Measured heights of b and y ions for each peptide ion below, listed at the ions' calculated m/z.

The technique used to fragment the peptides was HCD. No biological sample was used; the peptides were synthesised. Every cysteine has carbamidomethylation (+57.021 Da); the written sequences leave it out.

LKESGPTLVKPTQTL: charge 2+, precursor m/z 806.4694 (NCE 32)
132.102; 10 y1,
233.150; 25 y2,
242.186; 88 b2,
361.208; 14 y3,
371.229; 80 b3,
458.261; 19 b4,
462.256; 6 y4,
463.271; 2 b9++,
515.282; 27 b5,
527.319; 5 b10++,
559.309; 95 y5,
612.335; 3 b6,
626.369; 5 b12++,
687.404; 100 y6,
690.398; 11 b13++,
713.383; 17 b7,
740.922; 15 b14++,
749.927; 39 y14++,
786.472; 31 y7,
826.467; 25 b8,
899.556; 11 y8,
925.535; 45 b9,
1000.604; 6 y9,
1053.630; 25 b10,
1097.656; 35 y10,
1154.678; 29 y11,
1241.710; 40 y12,
1251.731; 5 b12,
1370.753; 37 y13,
1379.789; 6 b13

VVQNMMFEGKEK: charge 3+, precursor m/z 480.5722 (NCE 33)
147.113; 30 y1,
199.144; 41 b2,
231.140; 3 y4++,
276.155; 17 y2,
295.661; 1 y5++,
327.203; 9 b3,
369.195; 9 y6++,
404.250; 9 y3,
434.715; 10 y7++,
441.246; 18 b4,
461.272; 66 y4,
500.236; 10 y8++,
557.257; 13 y9++,
572.286; 33 b5,
590.314; 62 y5,
621.286; 19 y10++,
670.820; 13 y11++,
703.327; 2 b6,
737.383; 100 y6,
868.423; 59 y7,
999.464; 25 y8,
1113.507; 30 y9

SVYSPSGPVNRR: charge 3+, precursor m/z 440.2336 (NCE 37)
175.119; 20 y1,
187.108; 19 b2,
321.196; 5 y5++,
331.220; 2 y2,
349.706; 13 y6++,
350.171; 1 b3,
393.222; 20 y7++,
441.749; 100 y8++,
445.263; 2 y3,
485.265; 66 y9++,
566.797; 78 y10++,
641.384; 4 y5,
698.406; 6 y6,
785.438; 9 y7,
882.490; 8 y8

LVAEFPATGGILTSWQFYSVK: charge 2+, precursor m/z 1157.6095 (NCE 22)
333.213; 12 y3,
413.239; 20 b4,
496.277; 4 y4,
560.308; 46 b5,
643.345; 6 y5,
728.398; 6 b7,
829.445; 16 b8,
877.959; 79 y16++,
886.467; 7 b9,
951.493; 34 y17++,
957.483; 16 y7,
1016.015; 16 y18++,
1044.515; 15 y8,
1051.533; 30 y19++,
1056.572; 14 b11,
1145.563; 19 y9,
1169.656; 6 b12,
1258.647; 36 y10,
1270.704; 6 b13,
1357.736; 5 b14,
1428.752; 16 y12,
1485.774; 39 y13,
1586.821; 14 y14,
1754.911; 100 y16,
1901.980; 7 y17

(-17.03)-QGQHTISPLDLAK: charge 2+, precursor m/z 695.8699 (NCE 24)
147.113; 45 y1,
218.150; 42 y2,
297.119; 2 b3,
331.234; 61 y3,
416.701; 2 b8++,
434.178; 60 b4,
446.261; 13 y4,
473.243; 2 b9++,
530.757; 14 b10++,
535.226; 69 b5,
547.814; 47 y10++,
559.345; 1 y5,
587.299; 15 b11++,
611.843; 3 y11++,
622.817; 9 b12++,
648.310; 70 b6,
656.398; 44 y6,
735.342; 37 b7,
743.430; 100 y7,
856.514; 55 y8,
945.479; 9 b9,
957.562; 47 y9,
1060.506; 52 b10,
1094.620; 4 y10,
1173.590; 20 b11,
1244.627; 28 b12

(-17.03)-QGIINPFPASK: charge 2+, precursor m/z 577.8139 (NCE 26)
147.113; 4 y1,
234.145; 4 y2,
282.145; 5 b3,
305.182; 1 y3,
323.682; 5 y6++,
380.703; 9 y7++,
395.229; 25 b4,
402.235; 36 y4,
437.245; 2 y8++,
509.272; 11 b5,
549.303; 7 y5,
606.325; 2 b6,
646.356; 100 y6,
760.399; 44 y7,
873.483; 4 y8

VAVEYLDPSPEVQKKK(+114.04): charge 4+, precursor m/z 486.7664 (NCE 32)
171.113; 16 b2,
261.156; 1 y1,
270.181; 7 b3,
324.194; 2 y7+++,
372.740; 5 y5++,
385.556; 17 y9+++,
399.224; 14 b4,
437.261; 4 y6++,
485.788; 100 y7++,
517.346; 8 y3,
529.304; 33 y8++,
562.287; 16 b5,
577.830; 53 y9++,
635.344; 10 y10++,
645.404; 8 y4,
675.371; 2 b6,
691.886; 1 y11++,
744.473; 14 y5,
773.417; 2 y12++,
790.398; 3 b7,
873.515; 8 y6,
970.568; 23 y7,
1057.600; 5 y8,
1154.653; 1 y9

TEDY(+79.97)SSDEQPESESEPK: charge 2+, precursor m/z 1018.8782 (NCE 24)
231.098; 3 b2,
244.166; 21 y2,
346.124; 1 b3,
373.208; 3 y3,
460.240; 8 y4,
589.154; 13 b4,
589.283; 5 y5,
676.186; 6 b5,
676.315; 10 y6,
763.218; 2 b6,
805.357; 1 y7,
846.320; 3 y14++,
878.245; 9 b7,
902.410; 100 y8,
903.833; 11 y15++,
968.354; 1 y16++,
1007.288; 12 b8,
1030.469; 22 y9,
1135.346; 42 b9,
1159.511; 10 y10,
1274.538; 8 y11,
1361.570; 13 y12,
1448.602; 12 y13,
1577.516; 1 b13,
1793.591; 4 b15,
1806.659; 1 y15

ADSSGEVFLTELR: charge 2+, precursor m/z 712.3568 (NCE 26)
175.119; 5 y1,
187.071; 16 b2,
274.103; 12 b3,
288.203; 10 y2,
361.135; 12 b4,
417.246; 12 y3,
418.157; 4 b5,
518.293; 32 y4,
547.199; 16 b6,
575.809; 1 y10++,
619.325; 10 y11++,
631.377; 35 y5,
646.268; 18 b7,
676.838; 1 y12++,
778.446; 100 y6,
793.336; 6 b8,
877.514; 59 y7,
906.420; 4 b9,
1006.557; 16 y8,
1007.468; 1 b10,
1063.578; 40 y9,
1150.610; 15 y10,
1237.642; 10 y11

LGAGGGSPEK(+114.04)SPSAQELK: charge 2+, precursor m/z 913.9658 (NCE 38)
147.113; 22 y1,
171.113; 26 b2,
242.150; 5 b3,
260.197; 23 y2,
299.171; 3 b4,
356.193; 4 b5,
389.239; 13 y3,
413.214; 2 b6,
517.298; 12 y4,
551.299; 2 y9++,
588.335; 18 y5,
597.299; 2 b8,
664.346; 25 y11++,
675.367; 12 y6,
726.342; 5 b9,
736.373; 3 y13++,
772.420; 100 y7,
793.394; 3 y15++,
859.452; 64 y8,
968.480; 3 b10,
1101.590; 23 y9,
1230.632; 8 y10,
1327.685; 37 y11,
1414.717; 4 y12,
1471.739; 3 y13